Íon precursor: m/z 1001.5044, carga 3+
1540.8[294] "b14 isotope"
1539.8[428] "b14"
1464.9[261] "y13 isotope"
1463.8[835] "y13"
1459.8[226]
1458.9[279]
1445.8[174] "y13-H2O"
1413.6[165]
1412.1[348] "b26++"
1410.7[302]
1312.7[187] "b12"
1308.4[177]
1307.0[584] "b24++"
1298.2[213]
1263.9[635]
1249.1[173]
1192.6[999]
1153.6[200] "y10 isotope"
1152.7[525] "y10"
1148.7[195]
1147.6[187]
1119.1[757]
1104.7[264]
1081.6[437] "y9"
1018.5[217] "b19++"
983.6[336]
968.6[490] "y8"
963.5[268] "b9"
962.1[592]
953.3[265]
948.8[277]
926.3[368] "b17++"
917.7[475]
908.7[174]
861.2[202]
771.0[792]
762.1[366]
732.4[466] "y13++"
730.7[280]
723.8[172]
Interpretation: ADHQPLTEASYVNLPTIALC(cam)NTDSPLR(+6)
Estimated confidence: fairly high, 90%
Mods: carbamidomethylation on C20 and a heavy SILAC label on R27 | Monoisotopic mass: 3001.4911 Da | Mass error: +0.1 ppm | Cleavages seen: 8 of 26 | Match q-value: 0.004 | Residues whose order the peaks leave open: A1-A9, S10-V12, N13-L14, P15-I17, C20-S24, P25-L26

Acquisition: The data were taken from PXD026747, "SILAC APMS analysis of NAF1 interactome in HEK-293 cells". The sample analysed here came from Homo sapiens. Affinity purification of GFP-tagged H/ACA RNP proteins (NAF1, NHP2, GAR1) from inducible HEK293 cells with SILAC labelling against control cells without the tagged protein. The aim is to map the interactome and the assembly intermediates of box H/ACA RNPs. The sample: strain: Flp-In T-REx 293; material: cells; time: 3 h induction. Cleaved with trypsin. Acquisition was done on LTQ Orbitrap Elite. Fragment tolerance: 0.5 m/z.